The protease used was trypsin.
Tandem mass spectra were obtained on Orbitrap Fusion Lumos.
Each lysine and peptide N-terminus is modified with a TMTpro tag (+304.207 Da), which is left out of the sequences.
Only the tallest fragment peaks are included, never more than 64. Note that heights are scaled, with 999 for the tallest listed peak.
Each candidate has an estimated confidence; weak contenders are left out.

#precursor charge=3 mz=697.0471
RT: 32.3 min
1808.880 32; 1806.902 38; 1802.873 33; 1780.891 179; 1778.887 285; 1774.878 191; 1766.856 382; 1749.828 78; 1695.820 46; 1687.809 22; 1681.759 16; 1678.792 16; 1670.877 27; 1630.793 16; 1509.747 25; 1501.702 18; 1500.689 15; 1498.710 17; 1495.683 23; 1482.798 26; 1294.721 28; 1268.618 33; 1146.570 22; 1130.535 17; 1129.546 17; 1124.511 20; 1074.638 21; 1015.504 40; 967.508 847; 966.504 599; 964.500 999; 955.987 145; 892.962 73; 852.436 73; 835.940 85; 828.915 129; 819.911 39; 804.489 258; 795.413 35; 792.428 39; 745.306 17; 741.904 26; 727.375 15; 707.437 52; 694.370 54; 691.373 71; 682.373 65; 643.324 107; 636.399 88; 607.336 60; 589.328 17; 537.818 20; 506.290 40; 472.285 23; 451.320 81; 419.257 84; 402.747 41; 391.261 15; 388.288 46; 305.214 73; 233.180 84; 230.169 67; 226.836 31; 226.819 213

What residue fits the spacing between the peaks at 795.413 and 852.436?
The gap equals 57.023 and corresponds to glycine (G), which has a residue mass of 57.021.

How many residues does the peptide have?
It contains 14 residues.

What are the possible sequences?
NSTSTGYNRPAGQK, probability 0.99

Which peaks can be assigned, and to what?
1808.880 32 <?>; 1806.902 38 <?>; 1802.873 33 <?>; 1780.891 179 <?>; 1778.887 285 <?>; 1774.878 191 <?>; 1766.856 382 <?>; 1749.828 78 <?>; 1695.820 46 <?>; 1687.809 22 <?>; 1681.759 16 <?>; 1678.792 16 <?>; 1670.877 27 <y13>; 1630.793 16 <?>; 1509.747 25 <?>; 1501.702 18 <?>; 1500.689 15 <?>; 1498.710 17 <?>; 1495.683 23 <?>; 1482.798 26 <y11>; 1294.721 28 <y9>; 1268.618 33 <b9-NH3>; 1146.570 22 <?>; 1130.535 17 <?>; 1129.546 17 <b8>; 1124.511 20 <?>; 1074.638 21 <y7>; 1015.504 40 <b7>; 967.508 847 <?>; 966.504 599 <?>; 964.500 999 <?>; 955.987 145 <?>; 892.962 73 <?>; 852.436 73 <b6>; 835.940 85 <y13 2+>; 828.915 129 <?>; 819.911 39 <b13 2+>; 804.489 258 <y5>; 795.413 35 <b5>; 792.428 39 <y12 2+>; 745.306 17 <?>; 741.904 26 <y11 2+>; 727.375 15 <b11 2+>; 707.437 52 <y4>; 694.370 54 <b4>; 691.373 71 <precursor-NH3 3+>; 682.373 65 <?>; 643.324 107 <b9 2+>; 636.399 88 <y3>; 607.336 60 <b3>; 589.328 17 <b3-H2O>; 537.818 20 <y7 2+>; 506.290 40 <b2>; 472.285 23 <y6-NH3 2+>; 451.320 81 <y1>; 419.257 84 <b1>; 402.747 41 <y5 2+>; 391.261 15 <a1>; 388.288 46 <?>; 305.214 73 <intact tag>; 233.180 84 <?>; 230.169 67 <?>; 226.836 31 <?>; 226.819 213 <?>

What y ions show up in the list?
y1, y3, y4, y5, y7, y9, y11, y12 and y13.

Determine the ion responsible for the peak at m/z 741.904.
m/z: 741.904 | Ion: y11 2+ | Description: the last 11 residues (STGYNRPAGQK), charge 2+